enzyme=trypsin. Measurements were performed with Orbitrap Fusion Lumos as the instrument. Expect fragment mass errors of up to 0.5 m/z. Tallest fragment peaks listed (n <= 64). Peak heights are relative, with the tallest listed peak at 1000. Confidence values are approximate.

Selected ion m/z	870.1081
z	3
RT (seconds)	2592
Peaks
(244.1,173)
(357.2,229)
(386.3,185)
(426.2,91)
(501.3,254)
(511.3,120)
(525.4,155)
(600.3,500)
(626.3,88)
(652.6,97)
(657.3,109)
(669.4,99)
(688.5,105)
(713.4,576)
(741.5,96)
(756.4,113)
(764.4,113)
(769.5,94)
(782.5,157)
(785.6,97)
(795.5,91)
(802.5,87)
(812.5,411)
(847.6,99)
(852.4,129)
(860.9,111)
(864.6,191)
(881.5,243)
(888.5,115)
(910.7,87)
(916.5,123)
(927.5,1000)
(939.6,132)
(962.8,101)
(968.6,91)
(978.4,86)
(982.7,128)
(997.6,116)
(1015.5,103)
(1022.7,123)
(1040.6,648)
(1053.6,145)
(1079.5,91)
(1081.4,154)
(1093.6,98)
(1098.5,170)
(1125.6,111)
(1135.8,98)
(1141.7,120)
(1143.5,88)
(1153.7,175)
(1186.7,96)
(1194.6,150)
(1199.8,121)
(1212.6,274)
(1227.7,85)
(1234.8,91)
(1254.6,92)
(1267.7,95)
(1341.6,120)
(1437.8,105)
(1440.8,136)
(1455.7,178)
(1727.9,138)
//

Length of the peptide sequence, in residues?
23 residues in total.

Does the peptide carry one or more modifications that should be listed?
None.

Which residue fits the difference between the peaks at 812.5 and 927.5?
Here the gap is 115.0, a match for aspartate (D) with its residue mass of 115.0.

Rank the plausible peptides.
{"NELPNTLVTDDENLLDVLVDNPR": "confident"}

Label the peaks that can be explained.
244.1 = b2 | 357.2 = b3 | 386.3 = y3 | 501.3 = y4 | 600.3 = y5 | 669.4 = b6 | 713.4 = y6 | 756.4 = y13^2 | 764.4 = b7-18 | 782.5 = b7 | 795.5 = y7-17 | 812.5 = y7 | 881.5 = b8 | 927.5 = y8 | 939.6 = b17-18^2 | 982.7 = b9 | 1022.7 = y9-18 | 1040.6 = y9 | 1079.5 = b10-18 | 1135.8 = y10-18 | 1153.7 = y10 | 1194.6 = b11-18 | 1212.6 = b11 | 1267.7 = y11 | 1341.6 = b12 | 1455.7 = b13 | 1727.9 = y15

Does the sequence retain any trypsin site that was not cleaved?
No.

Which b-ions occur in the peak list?
b2, b3, b6, b7, b8, b9, b11, b12 and b13.

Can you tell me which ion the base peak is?
What appears at m/z 927.5 is y8, namely the last 8 residues (DVLVDNPR), charge 1+.